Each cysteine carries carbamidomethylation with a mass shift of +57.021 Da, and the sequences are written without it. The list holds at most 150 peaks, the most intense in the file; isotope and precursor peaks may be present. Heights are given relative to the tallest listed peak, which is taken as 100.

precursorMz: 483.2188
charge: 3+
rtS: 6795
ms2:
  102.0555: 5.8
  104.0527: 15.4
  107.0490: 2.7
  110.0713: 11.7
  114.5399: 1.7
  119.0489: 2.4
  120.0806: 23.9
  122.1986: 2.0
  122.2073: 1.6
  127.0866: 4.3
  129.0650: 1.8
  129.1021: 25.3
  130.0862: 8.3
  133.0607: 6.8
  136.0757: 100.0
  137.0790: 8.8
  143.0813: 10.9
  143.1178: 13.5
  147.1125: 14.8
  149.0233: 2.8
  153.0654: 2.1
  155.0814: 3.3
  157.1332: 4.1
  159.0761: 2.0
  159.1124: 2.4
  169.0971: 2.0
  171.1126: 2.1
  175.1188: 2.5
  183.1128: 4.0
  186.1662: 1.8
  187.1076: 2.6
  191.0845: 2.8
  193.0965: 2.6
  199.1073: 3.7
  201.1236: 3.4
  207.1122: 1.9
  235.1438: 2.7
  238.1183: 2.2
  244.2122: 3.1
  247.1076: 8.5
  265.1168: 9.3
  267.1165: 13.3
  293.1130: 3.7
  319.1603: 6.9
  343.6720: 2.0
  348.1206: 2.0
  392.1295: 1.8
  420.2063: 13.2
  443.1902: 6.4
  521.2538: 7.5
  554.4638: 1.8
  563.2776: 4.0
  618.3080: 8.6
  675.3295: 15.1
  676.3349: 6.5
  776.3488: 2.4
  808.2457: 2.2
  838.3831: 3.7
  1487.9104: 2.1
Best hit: EYVSMYGPTTGDK 99%
Chemical formula: C63H94N14O23S; Monoisotopic mass: 1446.6337 Da; Explained intensity: 62%; Bond coverage: 7 of 12; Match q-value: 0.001; From protein: Urease subunit beta (ureB, P69996); Residues: 8-20; Neutral mass: 1446.635 Da; Stretches of unproven order: E1-Y2, V3-Y6, G11-D12
Fragment annotation: 102.06 (a1); 104.05 (imm M); 127.09 (int GP-CO); 129.10 (y1-H2O); 130.09 (y1-NH3); 136.08 (imm Y); 137.08 (imm Y M+1); 147.11 (y1); 155.08 (int GP); 159.08 (int TG); 159.11 (int VS-CO); 169.10 (int VS-H2O); 171.11 (int PT-CO); 187.11 (int VS); 199.11 (int PT); 265.12 (a2); 293.11 (b2); 319.16 (y3); 420.21 (y4); 521.25 (y5); 618.31 (y6); 675.33 (y7); 676.33 (y7 M+1)

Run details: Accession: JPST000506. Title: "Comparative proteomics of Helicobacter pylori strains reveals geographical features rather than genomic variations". Conditions of this sample: organism: Helicobacter pylori. Digestion was done with trypsin.